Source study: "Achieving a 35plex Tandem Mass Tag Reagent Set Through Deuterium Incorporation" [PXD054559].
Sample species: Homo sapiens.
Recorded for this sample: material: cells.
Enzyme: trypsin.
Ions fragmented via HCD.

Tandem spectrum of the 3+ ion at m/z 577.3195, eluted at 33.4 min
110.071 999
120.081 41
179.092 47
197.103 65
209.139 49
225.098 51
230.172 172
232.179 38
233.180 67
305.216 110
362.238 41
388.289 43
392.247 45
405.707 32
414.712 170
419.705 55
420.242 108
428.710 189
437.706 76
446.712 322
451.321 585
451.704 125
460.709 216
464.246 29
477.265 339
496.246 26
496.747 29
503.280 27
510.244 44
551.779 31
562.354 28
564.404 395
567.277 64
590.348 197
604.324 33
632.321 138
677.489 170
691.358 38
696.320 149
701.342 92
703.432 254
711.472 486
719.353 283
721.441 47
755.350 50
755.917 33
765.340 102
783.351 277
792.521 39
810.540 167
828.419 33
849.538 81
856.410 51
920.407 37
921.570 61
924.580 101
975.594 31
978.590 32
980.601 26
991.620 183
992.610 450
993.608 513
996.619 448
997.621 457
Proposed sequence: [TMTpro]-DM[Oxidation]ESHVFLK[TMTpro] [99%]
Formula: C65[13C]14H126N14[15N]4O22S
Mass error: +0.0 ppm
Explained intensity: 46%
Bonds covered: 8 of 8
Protein's organism: Homo sapiens
Precursor neutral mass: 1728.937 Da
Residues whose order the peaks leave open: none
Peak annotations:
110.071: imm. H
120.081: imm. F
305.216: intact tag
392.247: a1
420.242: b1
451.321: y1
451.704: b5-H2O^2+
460.709: b5^2+
503.280: b2-CH4SO
510.244: b6^2+
564.404: y2
567.277: b2
632.321: b3-CH4SO
696.320: b3
711.472: y3
719.353: b4-CH4SO
765.340: b4-H2O
783.351: b4
810.540: y4
856.410: b5-CH4SO
920.407: b5